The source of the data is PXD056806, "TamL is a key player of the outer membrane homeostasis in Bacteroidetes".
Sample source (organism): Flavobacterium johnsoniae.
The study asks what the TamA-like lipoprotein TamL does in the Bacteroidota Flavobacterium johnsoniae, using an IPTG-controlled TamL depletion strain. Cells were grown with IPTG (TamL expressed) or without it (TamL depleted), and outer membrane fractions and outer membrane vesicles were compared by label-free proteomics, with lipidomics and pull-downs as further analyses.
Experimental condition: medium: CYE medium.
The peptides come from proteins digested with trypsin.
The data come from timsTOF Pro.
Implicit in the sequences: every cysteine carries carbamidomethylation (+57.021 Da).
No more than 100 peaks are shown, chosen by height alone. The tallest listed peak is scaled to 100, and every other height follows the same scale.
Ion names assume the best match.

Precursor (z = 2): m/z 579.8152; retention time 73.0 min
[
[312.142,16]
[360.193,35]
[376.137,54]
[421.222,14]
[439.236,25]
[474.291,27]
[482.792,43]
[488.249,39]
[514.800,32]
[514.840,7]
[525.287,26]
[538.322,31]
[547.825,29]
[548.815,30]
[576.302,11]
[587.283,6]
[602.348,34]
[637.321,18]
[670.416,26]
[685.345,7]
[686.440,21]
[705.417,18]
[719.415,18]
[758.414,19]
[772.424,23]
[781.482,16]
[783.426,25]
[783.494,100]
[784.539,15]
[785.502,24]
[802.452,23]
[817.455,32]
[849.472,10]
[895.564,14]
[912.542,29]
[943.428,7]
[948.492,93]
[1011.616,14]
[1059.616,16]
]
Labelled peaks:
474.291: y4
686.440: y6 +IV
783.494: y7 +P
376.137: b3 +MPM[+15.9949]
685.345: b6 +PIV
538.322: int. PIVLD
Assignment: MPM[+15.9949]PIVLDVK (uncertain) or M[+15.9949]PMPIVLDVK (uncertain)
Positional isomers that this scan does not fully resolve.
Precursor neutral mass: 1157.616 Da